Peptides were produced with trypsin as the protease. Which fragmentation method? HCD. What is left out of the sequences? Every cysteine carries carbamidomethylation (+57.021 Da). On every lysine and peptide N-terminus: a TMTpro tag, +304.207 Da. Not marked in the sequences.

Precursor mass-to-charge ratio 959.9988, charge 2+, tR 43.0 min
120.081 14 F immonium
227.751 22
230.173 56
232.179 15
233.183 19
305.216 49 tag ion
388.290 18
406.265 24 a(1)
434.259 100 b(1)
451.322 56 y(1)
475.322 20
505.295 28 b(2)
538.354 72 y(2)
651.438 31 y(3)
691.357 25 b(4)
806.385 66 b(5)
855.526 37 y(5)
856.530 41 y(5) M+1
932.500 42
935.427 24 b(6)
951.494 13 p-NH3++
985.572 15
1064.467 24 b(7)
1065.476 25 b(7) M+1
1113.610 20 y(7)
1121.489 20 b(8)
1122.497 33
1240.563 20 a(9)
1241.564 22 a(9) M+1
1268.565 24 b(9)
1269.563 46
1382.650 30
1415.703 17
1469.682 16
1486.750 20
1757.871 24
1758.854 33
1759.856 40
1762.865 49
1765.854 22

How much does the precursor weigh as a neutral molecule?
1917.983 Da, i.e. (m/z − 1.00728) × 2.

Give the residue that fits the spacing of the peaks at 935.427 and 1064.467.
gap=129.040; residue=glutamate (E); residue mass=129.043

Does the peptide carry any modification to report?
No reportable modification.

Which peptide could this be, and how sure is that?
1. EAGEDEEGFLSK (99%)